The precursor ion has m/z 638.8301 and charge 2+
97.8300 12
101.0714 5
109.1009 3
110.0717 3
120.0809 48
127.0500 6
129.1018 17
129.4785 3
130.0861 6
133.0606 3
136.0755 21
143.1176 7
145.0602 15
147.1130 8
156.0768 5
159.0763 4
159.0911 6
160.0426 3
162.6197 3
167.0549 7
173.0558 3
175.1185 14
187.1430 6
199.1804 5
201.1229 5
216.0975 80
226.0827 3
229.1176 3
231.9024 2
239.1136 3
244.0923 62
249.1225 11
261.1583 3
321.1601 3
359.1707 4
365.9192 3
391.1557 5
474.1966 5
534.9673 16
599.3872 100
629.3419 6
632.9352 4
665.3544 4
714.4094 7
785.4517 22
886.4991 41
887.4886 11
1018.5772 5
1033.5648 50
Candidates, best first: {"D[Carbamidomethyl]AFTADPTLLR": "60%", "[Carbamidomethyl]-DAFTADPTLLR": "30%"}
The site of the modification is ambiguous.
Measured neutral mass: 1275.646 Da
Ion assignments for the leading candidate: 599.3872 is y5 | 216.0975 is a2 | 244.0923 is b2 | 1033.5648 is y9 | 120.0809 is F immonium | 886.4991 is y8 | 785.4517 is y7 | 145.0602 is a1 | 175.1185 is y1 | 249.1225 is internal FT | 714.4094 is y6 | 474.1966 is b4-H2O | 391.1557 is b3 | 226.0827 is b2-H2O

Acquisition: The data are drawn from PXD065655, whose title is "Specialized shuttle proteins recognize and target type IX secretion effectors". Sample: Flavobacterium johnsoniae. The sample: strain: CJ1827 (streptomycin-resistant derivative of ATCC 17061); material: cell lysate; medium: Casitone Yeast Extract (CYE); extract: anti-GFP co-immunoprecipitation after DSSO cross-linking. Proteins were subjected to digestion with trypsin. Note that the instrument was Q Exactive Plus. The software merged each recognised isotope cluster into one peak at charge 1.